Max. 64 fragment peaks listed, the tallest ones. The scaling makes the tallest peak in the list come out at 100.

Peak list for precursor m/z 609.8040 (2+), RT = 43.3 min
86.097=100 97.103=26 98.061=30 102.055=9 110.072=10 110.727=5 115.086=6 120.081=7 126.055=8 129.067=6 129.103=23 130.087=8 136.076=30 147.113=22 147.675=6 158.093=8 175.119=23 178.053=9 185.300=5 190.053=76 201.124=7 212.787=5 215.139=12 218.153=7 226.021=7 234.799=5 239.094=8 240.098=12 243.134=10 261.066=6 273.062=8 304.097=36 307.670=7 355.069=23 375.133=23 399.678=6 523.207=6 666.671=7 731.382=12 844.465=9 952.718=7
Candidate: [+42.0106]-M[+15.9949]NALYNHAVK [98%]
Theoretical neutral mass: 1217.5863 Da
Error: +5.9 ppm
Backbone bonds with an ion: 5 of 9
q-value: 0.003
Stretches of unproven order: Y5-V9
Peak annotations:
- immonium L/I, 86.10
- immonium H, 110.07
- y1-H2O, 129.10
- y1-NH3, 130.09
- immonium Y, 136.08
- y1, 147.11
- b1, 190.05
- b2-CH4SO, 240.10
- b2, 304.10
- b3, 375.13
- y6, 731.38
- y7, 844.47

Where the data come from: Proteins were digested with trypsin. Precursors were fragmented using HCD; instrument: Q Exactive Plus.